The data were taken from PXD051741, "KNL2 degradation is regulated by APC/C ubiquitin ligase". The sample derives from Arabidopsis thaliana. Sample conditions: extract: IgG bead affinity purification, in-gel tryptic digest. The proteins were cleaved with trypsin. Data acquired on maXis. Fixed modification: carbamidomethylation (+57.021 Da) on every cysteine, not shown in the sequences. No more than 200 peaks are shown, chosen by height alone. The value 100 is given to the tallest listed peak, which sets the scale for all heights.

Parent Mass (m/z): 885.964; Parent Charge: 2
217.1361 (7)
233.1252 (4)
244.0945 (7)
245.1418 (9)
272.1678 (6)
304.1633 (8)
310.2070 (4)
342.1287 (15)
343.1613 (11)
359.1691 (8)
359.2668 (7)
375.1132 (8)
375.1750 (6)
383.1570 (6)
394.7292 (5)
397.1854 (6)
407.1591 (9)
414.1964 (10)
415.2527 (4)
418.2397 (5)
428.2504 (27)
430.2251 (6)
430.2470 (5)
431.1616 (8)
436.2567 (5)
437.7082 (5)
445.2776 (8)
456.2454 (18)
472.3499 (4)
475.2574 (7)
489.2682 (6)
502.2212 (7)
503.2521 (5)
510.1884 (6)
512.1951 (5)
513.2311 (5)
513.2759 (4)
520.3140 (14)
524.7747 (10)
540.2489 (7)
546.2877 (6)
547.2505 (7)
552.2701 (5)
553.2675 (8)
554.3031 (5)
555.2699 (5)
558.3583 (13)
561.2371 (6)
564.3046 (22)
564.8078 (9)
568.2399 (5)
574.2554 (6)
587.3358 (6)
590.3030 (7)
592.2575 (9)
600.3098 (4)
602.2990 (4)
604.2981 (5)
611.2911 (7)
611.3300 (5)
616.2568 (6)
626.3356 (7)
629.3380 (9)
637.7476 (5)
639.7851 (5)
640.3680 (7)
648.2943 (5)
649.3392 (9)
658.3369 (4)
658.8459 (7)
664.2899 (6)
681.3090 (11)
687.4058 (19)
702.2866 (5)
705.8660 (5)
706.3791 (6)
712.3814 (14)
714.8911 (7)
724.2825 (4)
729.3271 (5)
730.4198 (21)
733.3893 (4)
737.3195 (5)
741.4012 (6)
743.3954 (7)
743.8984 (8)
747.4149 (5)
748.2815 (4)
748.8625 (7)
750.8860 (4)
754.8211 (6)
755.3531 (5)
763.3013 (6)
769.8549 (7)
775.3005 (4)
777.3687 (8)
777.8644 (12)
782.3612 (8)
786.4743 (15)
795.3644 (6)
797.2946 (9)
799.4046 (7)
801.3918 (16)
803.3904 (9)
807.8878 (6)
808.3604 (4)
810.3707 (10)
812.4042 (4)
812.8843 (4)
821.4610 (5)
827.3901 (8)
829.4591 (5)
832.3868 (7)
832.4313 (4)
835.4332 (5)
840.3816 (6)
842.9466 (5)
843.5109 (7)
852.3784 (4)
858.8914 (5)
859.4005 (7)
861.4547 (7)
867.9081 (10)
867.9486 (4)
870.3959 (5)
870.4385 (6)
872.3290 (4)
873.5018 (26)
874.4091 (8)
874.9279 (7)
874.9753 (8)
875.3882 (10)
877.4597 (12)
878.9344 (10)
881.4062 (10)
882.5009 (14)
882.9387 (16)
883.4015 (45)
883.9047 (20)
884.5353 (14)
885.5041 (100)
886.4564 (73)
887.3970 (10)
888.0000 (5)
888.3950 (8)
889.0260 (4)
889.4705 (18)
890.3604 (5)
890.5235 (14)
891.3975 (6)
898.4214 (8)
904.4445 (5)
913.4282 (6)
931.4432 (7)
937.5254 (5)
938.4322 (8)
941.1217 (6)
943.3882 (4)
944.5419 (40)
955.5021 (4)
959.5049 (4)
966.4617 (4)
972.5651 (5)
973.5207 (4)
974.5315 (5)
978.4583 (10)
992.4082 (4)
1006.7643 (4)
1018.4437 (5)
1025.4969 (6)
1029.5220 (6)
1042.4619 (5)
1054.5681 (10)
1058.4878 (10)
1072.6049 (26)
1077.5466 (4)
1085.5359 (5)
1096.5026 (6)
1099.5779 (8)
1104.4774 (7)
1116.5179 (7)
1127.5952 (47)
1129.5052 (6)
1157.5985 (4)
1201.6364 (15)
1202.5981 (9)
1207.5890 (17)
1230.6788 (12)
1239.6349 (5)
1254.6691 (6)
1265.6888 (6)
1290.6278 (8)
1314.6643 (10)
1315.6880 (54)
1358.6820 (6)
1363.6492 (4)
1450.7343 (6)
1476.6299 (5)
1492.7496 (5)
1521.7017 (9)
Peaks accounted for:
343.16,b4+
414.20,int GINE
428.25,y4-NH3+
445.28,y4+
456.25,b5+
552.27,b6-H2O+
553.27,b6-NH3+
558.36,y5+
649.34,y12-H2O++
658.34,y12++
687.41,y6+
706.38,y13-NH3++
714.89,y13++
743.40,y14++
743.90,y14++ isotope
786.47,y7+
810.37,b8-NH3+
827.39,b8+
870.44,a9+
873.50,y8+
877.46,precursor-NH3++
881.41,b9-NH3+
898.42,b9+
944.54,y9+
1072.60,y10+
1201.64,y11+
1315.69,y12+
Ranked matches:
  N[+0.9840]GIGINEQASVELQGIK [98%]
Modifications: deamidation on N1 | Calculated mass: 1769.9159 Da | Cleavages seen: 11 of 16 | Measured neutral mass: 1769.913 Da | Residues the ladder does not order: N1-I3, Q14-K17